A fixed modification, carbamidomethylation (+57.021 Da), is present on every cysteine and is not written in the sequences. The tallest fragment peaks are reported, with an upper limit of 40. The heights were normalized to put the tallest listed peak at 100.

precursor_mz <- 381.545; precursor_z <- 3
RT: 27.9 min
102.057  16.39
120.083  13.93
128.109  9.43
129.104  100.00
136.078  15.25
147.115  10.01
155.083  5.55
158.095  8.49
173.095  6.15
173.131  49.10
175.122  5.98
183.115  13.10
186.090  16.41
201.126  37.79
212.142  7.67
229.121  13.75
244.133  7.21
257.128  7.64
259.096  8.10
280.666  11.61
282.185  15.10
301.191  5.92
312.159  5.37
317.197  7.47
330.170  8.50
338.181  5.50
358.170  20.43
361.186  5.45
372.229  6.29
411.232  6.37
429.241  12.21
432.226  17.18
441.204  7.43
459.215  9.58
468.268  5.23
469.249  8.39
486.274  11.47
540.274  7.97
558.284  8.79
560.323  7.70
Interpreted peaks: 173.131: a2, 201.126: b2, 282.185: b3-H2O, 183.115: b2-H2O, 429.241: b4, 147.115: y1, 411.232: b4-H2O
Top hit: TVVEVHETTK (85%) or other (15%)
Modified residues: none; Formula: C49H83N13O18; Calculated mass: 1141.5979 Da; Bond coverage: 3 of 9; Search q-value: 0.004; Species: Carnobacterium divergens; Observed mass: 1141.613 Da; Order not fixed by the main ion series: T1-V2, V3-E4, V5-T9

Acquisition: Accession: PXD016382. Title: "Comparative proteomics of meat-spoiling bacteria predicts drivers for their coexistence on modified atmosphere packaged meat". Recorded for this sample: material: bacterial cells; medium: meat simulation medium; time: exponential growth phase. The protein sample was treated with trypsin for digestion. Data were collected with HCD fragmentation on Q Exactive HF-X.